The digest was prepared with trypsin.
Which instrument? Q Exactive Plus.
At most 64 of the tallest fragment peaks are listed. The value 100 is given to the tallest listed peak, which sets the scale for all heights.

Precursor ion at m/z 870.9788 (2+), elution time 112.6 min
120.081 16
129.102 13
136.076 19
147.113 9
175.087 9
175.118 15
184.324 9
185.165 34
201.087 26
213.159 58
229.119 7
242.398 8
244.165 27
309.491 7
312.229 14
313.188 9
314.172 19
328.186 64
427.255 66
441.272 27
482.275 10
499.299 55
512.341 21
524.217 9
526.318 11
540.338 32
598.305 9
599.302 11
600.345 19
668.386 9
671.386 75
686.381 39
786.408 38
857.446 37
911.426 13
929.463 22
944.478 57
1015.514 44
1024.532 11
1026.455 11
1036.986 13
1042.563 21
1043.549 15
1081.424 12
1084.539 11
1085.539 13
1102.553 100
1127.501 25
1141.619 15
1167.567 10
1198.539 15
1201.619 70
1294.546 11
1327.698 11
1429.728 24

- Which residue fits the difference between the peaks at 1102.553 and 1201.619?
  The gap equals 99.066 and corresponds to valine (V), which has a residue mass of 99.068.

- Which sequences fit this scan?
  VLVDIVSASAN(deam)ATPGLGR
Match confidence: high, 99%
Not ruled out: none in contention

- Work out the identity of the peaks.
  y1: 175.118
a2: 185.165
b2: 213.159
internal DI: 229.119
b3: 312.229
internal LVD: 328.186
b4: 427.255
internal LVDI: 441.272
y5-NH3: 482.275
y5: 499.299
a5: 512.341
b5: 540.338
y6: 600.345
y7: 671.386
y8: 786.408
y9: 857.446
y10: 944.478
y11: 1015.514
y12-H2O: 1084.539
y12-H2O iso1: 1085.539
y12: 1102.553
b12: 1141.619
y13: 1201.619
y15: 1429.728

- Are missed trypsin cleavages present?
  Zero missed sites.

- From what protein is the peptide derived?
  Dynamin-2A (DRP2A, Q9SE83), residues 435 to 452 (other genes whose proteins hold it: 7).

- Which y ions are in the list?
  y1, y5, y6, y7, y8, y9, y10, y11, y12, y13 and y15.

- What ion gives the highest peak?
  The ion at m/z 1102.553 is y12, corresponding to the last 12 residues (SASANATPGLGR), charge 1+.